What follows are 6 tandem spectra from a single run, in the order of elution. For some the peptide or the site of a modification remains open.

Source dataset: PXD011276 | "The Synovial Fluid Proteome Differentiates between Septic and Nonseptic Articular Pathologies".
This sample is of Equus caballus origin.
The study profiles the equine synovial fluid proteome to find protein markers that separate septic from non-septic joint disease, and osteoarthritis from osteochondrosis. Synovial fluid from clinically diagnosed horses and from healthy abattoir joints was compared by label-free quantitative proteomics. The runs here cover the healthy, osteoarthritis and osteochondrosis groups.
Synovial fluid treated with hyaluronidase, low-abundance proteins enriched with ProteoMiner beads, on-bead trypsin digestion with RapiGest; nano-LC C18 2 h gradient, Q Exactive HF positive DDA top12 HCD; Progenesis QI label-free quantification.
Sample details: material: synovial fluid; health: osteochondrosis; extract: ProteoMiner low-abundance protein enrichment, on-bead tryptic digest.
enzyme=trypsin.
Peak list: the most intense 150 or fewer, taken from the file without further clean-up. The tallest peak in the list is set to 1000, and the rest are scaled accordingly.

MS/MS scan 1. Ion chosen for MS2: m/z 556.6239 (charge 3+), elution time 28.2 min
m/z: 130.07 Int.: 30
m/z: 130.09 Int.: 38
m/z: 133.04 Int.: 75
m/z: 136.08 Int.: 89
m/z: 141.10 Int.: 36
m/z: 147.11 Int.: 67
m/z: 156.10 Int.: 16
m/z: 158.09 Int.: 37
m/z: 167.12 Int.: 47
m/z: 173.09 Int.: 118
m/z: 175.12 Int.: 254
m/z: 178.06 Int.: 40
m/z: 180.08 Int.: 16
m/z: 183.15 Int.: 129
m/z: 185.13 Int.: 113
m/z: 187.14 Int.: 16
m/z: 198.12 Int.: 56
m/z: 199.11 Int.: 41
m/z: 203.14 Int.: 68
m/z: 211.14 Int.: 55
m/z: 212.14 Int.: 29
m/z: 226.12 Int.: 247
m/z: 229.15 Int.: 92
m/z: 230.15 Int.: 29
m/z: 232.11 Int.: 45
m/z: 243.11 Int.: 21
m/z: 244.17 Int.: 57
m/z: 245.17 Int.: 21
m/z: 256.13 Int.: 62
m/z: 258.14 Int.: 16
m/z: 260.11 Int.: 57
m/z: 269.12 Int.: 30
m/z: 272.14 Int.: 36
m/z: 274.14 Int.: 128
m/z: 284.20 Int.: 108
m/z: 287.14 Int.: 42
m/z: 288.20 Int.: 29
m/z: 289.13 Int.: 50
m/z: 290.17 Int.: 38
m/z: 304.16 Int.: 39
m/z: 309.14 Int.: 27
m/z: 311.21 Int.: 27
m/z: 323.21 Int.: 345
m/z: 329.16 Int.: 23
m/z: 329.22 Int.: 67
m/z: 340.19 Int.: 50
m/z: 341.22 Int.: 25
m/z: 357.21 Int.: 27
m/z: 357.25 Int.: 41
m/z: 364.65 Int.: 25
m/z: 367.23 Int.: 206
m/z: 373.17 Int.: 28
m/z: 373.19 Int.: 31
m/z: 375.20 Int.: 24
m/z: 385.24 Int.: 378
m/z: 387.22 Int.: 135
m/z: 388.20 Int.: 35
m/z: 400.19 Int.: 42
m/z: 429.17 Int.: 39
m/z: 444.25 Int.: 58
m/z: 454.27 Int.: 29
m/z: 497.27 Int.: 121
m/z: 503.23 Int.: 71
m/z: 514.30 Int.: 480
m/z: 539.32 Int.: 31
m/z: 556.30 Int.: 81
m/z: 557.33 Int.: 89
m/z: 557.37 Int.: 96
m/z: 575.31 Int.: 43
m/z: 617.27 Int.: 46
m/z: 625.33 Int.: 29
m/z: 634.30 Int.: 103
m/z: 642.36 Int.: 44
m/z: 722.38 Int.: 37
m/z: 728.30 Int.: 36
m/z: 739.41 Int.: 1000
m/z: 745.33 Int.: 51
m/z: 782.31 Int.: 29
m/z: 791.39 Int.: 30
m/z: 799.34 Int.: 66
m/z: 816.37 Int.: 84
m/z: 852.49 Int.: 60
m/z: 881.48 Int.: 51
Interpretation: C[Carbamidomethyl]KVN[Deamidated]NQALPQPIER, 95%
Chemical formula: C70H118N22O23S | Calculated mass: 1666.8461 Da | Residues the ladder does not order: C1-K2, P11-I12
Ion assignments: 133.04 is a_1 | 158.09 is y_1-NH3 | 175.12 is y_1 | 183.15 is int LP-CO | 185.13 is int AL | 198.12 is int PQ-CO | 211.14 is int LP | 226.12 is int PQ | 243.11 is b_4-H2O^2+ | 287.14 is y_2-NH3 | 289.13 is b_2 | 304.16 is y_2 | 309.14 is b_5^2+ | 340.19 is int PIE | 364.65 is b_6-NH3^2+ | 373.17 is b_6^2+ | 388.20 is b_3 | 429.17 is int N[Deamidated]NQA | 497.27 is y_4-NH3 | 503.23 is b_4 | 514.30 is y_4 | 617.27 is b_5 | 625.33 is y_5-NH3 | 642.36 is y_5 | 722.38 is y_6-NH3 | 728.30 is b_6-NH3 | 739.41 is y_6 | 745.33 is b_6 | 799.34 is b_7-NH3 | 816.37 is b_7 | 852.49 is y_7

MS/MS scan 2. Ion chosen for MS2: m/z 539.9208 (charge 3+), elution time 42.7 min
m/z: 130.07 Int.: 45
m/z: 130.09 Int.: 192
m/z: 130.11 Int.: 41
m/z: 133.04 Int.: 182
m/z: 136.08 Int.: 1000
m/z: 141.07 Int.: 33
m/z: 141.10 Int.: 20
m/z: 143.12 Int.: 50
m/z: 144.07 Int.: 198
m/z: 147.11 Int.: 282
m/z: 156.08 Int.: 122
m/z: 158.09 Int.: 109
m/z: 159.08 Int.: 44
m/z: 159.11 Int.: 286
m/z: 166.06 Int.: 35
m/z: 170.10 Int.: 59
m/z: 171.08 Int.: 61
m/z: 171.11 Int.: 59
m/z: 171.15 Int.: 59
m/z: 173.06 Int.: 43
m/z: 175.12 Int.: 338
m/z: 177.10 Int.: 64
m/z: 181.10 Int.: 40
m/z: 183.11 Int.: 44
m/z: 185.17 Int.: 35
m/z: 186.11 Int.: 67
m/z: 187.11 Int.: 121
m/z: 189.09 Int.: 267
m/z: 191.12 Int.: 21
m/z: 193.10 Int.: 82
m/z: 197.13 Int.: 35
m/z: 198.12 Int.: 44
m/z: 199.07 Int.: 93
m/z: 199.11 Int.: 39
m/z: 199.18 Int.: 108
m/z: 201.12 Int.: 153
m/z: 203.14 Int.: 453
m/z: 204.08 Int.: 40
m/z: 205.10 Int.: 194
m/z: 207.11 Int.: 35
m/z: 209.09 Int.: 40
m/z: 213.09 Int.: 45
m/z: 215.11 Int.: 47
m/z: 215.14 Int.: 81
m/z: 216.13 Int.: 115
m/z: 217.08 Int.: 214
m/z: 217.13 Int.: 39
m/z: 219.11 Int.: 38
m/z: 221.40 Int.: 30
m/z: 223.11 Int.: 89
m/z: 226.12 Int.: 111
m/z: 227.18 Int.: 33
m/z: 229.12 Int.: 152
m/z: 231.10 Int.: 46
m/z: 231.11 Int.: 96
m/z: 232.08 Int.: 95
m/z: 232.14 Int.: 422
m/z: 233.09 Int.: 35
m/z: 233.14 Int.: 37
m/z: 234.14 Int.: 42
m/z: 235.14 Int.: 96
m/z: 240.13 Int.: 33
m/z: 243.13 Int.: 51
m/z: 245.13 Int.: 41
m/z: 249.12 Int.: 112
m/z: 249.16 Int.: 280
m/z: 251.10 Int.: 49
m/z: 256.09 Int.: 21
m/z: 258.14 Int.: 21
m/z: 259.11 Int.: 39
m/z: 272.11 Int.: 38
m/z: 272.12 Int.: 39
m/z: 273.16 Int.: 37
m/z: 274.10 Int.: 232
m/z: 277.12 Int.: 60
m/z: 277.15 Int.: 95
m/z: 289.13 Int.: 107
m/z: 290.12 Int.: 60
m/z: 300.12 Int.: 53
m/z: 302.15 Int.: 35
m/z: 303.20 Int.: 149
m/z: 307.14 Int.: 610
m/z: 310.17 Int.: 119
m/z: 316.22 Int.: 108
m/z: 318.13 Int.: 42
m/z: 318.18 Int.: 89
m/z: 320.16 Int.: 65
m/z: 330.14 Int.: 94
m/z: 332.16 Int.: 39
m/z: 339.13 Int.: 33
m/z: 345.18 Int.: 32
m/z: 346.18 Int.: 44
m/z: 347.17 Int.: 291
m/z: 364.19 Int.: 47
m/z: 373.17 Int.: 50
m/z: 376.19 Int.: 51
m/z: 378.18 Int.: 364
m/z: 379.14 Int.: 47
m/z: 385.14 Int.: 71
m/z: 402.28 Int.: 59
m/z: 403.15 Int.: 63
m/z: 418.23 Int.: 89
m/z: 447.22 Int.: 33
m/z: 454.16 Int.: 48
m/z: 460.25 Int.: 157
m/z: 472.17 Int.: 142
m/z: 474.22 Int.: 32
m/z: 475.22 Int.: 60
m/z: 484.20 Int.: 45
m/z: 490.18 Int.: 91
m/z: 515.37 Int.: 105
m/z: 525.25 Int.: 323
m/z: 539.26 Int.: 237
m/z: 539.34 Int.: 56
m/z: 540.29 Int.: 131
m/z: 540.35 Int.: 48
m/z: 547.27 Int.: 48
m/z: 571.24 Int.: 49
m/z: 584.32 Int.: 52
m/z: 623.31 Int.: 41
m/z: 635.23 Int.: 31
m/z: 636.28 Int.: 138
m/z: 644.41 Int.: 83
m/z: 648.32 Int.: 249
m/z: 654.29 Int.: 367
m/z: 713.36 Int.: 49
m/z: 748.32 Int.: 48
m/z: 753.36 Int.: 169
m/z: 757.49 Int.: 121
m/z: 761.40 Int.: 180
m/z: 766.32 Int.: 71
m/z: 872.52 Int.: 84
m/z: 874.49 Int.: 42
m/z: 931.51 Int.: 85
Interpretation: LYSETGDVVEFAC[Carbamidomethyl]K, 99%
Chemical formula: C71H108N16O25S | Calculated mass: 1616.7392 Da | Residues the ladder does not order: L1-Y2, E4-D7
Ion assignments: 130.09 is y_1-NH3 | 133.04 is C(cam) immonium | 136.08 is Y immonium | 147.11 is y_1 | 249.16 is a_2 | 256.09 is int TGD-H2O | 272.12 is int GDV | 274.10 is int TGD | 277.15 is b_2 | 289.13 is y_2-H2O | 290.12 is y_2-NH3 | 300.12 is int SET-H2O | 307.14 is y_2 | 318.13 is int SET | 346.18 is b_3-H2O | 364.19 is b_3 | 373.17 is int TGDV | 376.19 is int VEF | 378.18 is y_3 | 379.14 is int FAC[Carbamidomethyl] | 403.15 is int ETGD | 447.22 is int VEFA | 475.22 is b_4-H2O | 525.25 is y_4 | 636.28 is y_5-H2O | 654.29 is y_5 | 748.32 is b_7-H2O | 753.36 is y_6 | 766.32 is b_7

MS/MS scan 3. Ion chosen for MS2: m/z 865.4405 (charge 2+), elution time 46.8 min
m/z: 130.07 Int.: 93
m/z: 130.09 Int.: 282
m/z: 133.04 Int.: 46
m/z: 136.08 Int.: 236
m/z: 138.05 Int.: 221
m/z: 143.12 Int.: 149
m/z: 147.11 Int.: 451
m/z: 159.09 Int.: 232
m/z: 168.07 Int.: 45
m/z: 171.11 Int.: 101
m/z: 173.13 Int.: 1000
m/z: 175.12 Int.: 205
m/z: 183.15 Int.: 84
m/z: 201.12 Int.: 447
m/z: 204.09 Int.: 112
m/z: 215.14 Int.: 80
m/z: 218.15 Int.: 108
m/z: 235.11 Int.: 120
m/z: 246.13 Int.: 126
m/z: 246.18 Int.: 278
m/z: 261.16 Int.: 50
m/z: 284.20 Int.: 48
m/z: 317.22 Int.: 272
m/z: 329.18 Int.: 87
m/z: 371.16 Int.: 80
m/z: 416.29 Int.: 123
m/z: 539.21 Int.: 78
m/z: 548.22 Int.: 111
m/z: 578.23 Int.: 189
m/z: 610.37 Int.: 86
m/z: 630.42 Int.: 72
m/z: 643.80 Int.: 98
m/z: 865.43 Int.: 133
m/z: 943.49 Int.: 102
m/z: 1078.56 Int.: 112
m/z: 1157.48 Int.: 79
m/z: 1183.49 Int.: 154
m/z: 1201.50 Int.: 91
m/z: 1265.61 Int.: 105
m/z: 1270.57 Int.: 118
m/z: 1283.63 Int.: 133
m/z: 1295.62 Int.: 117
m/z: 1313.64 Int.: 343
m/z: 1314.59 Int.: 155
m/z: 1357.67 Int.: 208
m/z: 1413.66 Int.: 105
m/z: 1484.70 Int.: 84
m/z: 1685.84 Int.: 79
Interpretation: SLQPGSEYTVTLVAVK plus a calcium ion in place of two protons (+37.947 Da), site not determined, 90%
Ion assignments: 130.09 is y_1-NH3 | 136.08 is Y immonium | 143.12 is int VA-CO | 147.11 is y_1 | 171.11 is int VA | 173.13 is a_2 | 201.12 is b_2 | 215.14 is int TL | 246.18 is y_2 | 284.20 is int LVA | 317.22 is y_3 | 329.18 is b_3 | 416.29 is y_4 | 630.42 is y_6 | 1183.49 is b_11-H2O | 1201.50 is b_11 | 1314.59 is b_12 | 1413.66 is b_13 | 1484.70 is b_14

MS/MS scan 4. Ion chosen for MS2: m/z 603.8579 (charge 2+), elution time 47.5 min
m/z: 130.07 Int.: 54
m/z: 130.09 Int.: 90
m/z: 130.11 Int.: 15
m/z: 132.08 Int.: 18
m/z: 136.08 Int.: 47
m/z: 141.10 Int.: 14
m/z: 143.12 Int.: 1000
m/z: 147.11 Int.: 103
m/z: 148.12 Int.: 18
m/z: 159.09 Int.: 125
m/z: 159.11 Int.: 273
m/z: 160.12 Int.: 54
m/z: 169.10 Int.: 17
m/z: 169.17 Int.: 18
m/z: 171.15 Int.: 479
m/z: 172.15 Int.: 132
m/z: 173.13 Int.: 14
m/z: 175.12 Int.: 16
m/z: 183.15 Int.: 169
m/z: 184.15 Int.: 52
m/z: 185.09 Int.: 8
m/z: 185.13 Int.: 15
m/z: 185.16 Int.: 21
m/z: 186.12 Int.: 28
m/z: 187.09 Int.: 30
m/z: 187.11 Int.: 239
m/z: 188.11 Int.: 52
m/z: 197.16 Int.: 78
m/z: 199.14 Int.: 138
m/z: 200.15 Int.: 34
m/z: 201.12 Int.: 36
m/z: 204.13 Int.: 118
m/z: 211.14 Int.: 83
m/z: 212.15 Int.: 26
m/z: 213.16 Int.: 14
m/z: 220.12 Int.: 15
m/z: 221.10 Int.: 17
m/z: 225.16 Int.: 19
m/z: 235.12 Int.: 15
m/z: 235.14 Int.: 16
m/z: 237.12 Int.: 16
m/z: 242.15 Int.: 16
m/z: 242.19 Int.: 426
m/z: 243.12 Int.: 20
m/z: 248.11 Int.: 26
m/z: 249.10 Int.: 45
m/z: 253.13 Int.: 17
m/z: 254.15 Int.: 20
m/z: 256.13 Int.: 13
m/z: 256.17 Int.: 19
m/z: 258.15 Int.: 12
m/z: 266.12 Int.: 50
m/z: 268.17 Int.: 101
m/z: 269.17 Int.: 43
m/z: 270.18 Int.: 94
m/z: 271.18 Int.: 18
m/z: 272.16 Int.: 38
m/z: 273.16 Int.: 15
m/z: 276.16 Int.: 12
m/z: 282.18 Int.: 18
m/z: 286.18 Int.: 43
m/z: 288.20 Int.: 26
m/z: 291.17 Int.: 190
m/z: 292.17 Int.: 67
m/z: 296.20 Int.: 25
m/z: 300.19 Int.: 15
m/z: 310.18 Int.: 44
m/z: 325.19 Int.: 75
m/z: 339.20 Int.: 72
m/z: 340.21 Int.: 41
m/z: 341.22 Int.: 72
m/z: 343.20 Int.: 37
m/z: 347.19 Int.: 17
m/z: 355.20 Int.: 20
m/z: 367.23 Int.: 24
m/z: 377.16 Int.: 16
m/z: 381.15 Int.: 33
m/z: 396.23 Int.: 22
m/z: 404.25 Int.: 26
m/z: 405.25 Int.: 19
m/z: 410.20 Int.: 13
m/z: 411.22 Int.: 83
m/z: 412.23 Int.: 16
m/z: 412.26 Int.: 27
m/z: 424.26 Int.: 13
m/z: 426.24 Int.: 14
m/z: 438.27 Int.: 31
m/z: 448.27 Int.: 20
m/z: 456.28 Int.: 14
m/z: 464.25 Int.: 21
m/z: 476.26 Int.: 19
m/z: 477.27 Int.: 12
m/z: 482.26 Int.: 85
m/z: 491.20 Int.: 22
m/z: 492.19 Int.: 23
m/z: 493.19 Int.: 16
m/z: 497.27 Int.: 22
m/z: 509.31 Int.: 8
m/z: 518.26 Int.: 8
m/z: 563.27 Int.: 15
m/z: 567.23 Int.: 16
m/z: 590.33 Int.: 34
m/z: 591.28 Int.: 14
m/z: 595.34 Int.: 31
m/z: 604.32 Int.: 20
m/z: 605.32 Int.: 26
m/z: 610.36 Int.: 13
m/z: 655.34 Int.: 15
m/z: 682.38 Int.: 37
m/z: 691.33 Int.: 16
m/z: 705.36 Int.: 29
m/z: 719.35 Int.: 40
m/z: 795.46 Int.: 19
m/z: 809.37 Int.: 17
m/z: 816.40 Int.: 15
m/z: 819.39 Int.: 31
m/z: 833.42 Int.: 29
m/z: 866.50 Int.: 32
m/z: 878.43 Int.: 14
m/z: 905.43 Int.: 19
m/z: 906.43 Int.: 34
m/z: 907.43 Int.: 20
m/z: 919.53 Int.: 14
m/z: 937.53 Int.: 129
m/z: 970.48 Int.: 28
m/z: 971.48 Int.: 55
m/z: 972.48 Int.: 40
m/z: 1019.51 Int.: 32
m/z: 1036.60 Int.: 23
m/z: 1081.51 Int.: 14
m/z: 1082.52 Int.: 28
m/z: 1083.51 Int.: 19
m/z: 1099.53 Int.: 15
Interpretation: [Carbamidomethyl]-IVAALSIATYK, 90%
Chemical formula: C56H95N13O16 | Calculated mass: 1205.7020 Da | Residues the ladder does not order: none
Ion assignments: 130.09 is y_1-NH3 | 136.08 is Y immonium | 143.12 is a_1 | 147.11 is y_1 | 148.12 is y_1 isotope | 242.15 is int VAA | 242.19 is a_2 | 254.15 is int ALS-H2O | 256.17 is int AAL | 268.17 is int IAT-H2O | 269.17 is int IAT-H2O isotope | 270.18 is b_2 | 271.18 is b_2 isotope | 272.16 is int ALS | 286.18 is int IAT | 310.18 is y_2 | 341.22 is b_3 | 343.20 is int AALS | 411.22 is y_3 | 412.23 is y_3 isotope | 412.26 is b_4 | 464.25 is y_4-H2O | 482.26 is y_4 | 595.34 is y_5 | 682.38 is y_6 | 795.46 is y_7 | 866.50 is y_8 | 919.53 is y_9-H2O | 937.53 is y_9 | 1036.60 is y_10

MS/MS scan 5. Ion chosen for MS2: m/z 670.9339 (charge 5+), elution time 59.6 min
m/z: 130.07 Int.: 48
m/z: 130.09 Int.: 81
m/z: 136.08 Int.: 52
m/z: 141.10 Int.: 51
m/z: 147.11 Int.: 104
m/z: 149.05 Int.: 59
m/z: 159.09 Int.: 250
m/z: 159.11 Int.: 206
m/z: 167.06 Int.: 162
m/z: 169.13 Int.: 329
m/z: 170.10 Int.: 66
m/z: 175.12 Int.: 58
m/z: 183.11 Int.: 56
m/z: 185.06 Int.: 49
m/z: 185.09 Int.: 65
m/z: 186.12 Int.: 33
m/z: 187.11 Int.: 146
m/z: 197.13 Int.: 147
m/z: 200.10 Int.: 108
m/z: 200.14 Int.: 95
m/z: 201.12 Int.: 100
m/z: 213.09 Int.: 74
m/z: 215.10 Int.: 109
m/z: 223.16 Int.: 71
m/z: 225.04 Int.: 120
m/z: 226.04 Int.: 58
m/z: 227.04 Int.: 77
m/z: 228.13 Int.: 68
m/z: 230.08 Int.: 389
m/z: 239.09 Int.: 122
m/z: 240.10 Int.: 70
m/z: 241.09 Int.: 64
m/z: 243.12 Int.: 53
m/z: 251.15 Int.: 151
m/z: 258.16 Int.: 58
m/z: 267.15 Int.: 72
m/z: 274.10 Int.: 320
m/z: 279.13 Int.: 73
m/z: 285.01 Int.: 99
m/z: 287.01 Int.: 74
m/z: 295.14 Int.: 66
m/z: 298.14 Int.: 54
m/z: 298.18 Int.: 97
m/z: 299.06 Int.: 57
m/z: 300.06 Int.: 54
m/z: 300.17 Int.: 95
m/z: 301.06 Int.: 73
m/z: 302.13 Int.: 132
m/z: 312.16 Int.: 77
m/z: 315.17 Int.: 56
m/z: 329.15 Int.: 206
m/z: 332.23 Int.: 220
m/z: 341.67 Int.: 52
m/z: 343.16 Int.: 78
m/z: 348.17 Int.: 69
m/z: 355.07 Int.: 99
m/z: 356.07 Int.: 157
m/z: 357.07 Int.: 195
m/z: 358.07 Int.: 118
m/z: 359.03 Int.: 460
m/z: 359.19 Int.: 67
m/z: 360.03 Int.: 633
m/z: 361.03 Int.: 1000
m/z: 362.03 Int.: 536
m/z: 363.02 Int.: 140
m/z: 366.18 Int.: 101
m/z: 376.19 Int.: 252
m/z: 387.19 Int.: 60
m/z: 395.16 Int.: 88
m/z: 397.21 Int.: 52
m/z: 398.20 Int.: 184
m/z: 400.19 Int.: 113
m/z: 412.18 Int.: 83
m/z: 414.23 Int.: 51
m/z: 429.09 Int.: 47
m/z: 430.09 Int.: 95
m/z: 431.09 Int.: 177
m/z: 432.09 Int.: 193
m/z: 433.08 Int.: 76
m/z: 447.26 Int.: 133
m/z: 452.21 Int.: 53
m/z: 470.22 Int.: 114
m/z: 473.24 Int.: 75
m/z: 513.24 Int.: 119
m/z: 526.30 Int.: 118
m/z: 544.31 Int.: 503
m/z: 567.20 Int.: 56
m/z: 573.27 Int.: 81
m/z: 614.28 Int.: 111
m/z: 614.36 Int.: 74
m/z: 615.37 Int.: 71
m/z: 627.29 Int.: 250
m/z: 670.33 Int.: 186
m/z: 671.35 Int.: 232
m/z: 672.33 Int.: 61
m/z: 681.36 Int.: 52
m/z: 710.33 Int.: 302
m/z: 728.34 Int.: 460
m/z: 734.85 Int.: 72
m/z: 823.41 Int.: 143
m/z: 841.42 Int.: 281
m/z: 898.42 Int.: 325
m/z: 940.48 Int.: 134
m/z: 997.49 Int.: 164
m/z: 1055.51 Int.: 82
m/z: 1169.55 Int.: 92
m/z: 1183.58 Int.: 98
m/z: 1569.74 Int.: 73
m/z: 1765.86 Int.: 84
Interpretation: HLDFNTLVDNISVDPVTGDLWVGC[Carbamidomethyl]HPN[Deamidated]GKK at M+2, 90%
Chemical formula: C148H226N40O47S | Calculated mass: 3347.6245 Da | Residues the ladder does not order: H1-L2, I11-D14, P15-V16, G18-L20, G23-C24, G28-K29
Ion assignments: 130.09 is y_1-NH3 | 147.11 is y_1 | 159.09 is W immonium | 223.16 is a_2 | 251.15 is b_2 | 274.10 is int TGD | 298.18 is int PVT | 302.13 is int SVD | 312.16 is int VDP | 315.17 is int NIS | 329.15 is int VDN | 332.23 is y_3 | 343.16 is int DNI | 348.17 is b_3-H2O | 366.18 is b_3 | 376.19 is int LDF | 387.19 is int TGDL | 398.20 is int PN[Deamidated]GK | 414.23 is int NISV | 447.26 is y_4 | 470.22 is int PVTGD | 513.24 is b_4 | 544.31 is y_5 | 627.29 is b_5 | 681.36 is y_6 | 710.33 is b_6-H2O | 728.34 is b_6 | 734.85 is y_13^2+ | 823.41 is b_7-H2O | 841.42 is b_7 | 898.42 is y_8 | 940.48 is b_8 | 997.49 is y_9 | 1055.51 is b_9 | 1169.55 is b_10 | 1183.58 is y_10 | 1569.74 is y_14 | 1765.86 is y_16

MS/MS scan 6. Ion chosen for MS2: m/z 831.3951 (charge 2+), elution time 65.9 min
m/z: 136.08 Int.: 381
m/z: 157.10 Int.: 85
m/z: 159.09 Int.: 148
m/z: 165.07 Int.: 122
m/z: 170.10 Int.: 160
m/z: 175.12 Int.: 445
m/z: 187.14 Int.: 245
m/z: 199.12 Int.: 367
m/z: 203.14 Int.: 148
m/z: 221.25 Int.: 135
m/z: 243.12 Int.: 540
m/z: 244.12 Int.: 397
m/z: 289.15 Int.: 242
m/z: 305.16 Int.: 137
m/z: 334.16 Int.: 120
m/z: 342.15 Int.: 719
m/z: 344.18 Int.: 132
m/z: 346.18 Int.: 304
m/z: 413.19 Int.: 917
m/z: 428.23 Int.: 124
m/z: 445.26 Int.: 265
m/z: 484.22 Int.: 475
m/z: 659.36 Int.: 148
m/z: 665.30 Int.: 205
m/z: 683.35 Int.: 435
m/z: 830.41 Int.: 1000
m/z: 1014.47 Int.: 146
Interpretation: C[Pyro-carbamidomethyl]VVAAFWADVDNRR, 40%
Ion assignments: 159.09 is W immonium | 175.12 is y_1 | 334.16 is int FW | 342.15 is b_3 | 413.19 is b_4 | 428.23 is y_3-NH3 | 445.26 is y_3 | 484.22 is b_5 | 659.36 is y_5 | 1014.47 is y_8-NH3